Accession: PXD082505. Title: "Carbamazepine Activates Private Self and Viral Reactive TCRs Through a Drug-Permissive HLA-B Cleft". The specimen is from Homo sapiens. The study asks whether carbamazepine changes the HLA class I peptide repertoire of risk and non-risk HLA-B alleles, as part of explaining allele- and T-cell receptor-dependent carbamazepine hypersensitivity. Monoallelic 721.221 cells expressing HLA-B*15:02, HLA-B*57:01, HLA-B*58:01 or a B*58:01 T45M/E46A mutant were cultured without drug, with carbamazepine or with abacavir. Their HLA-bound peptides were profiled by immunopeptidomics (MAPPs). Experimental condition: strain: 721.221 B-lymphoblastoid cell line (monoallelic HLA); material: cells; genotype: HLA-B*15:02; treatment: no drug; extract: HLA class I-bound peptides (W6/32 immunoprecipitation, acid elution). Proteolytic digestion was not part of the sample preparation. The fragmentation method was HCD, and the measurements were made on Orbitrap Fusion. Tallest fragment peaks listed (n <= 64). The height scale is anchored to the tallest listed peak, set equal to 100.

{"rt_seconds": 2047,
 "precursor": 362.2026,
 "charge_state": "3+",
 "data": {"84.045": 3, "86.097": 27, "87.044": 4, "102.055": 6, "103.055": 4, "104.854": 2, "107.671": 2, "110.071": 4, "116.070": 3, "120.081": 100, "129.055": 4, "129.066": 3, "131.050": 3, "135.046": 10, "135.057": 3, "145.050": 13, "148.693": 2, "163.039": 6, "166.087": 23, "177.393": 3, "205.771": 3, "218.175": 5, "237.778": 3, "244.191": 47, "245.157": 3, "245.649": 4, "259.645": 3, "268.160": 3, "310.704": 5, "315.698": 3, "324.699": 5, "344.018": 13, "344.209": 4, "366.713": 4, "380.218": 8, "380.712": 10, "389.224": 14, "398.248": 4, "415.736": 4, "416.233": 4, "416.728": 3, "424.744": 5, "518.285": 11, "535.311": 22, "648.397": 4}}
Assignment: QLRHIEAAF (prob. 99%)
Theoretical neutral mass: 1083.5825 Da
Bonds covered: 6 of 8
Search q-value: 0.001
Protein match: Protein transport protein Sec23B (SEC23B, Q15437)
Position in protein: 511-519
Organism: Homo sapiens
Residues the ladder does not order: Q1-R3
Fragment assignments: 84.045 [imm(E-18)], 86.097 [imm(L/I)], 102.055 [imm(E)], 110.071 [imm(H)], 120.081 [imm(F)], 166.087 [y1], 259.645 [b4-17^2], 268.160 [b4^2], 315.698 [b5-18^2], 324.699 [b5^2], 380.218 [b6-18^2], 380.712 [b6-17^2], 389.224 [b6^2], 398.248 [b3], 415.736 [b7-18^2], 416.233 [b7-17^2], 424.744 [b7^2], 518.285 [b4-17], 535.311 [b4], 648.397 [b5]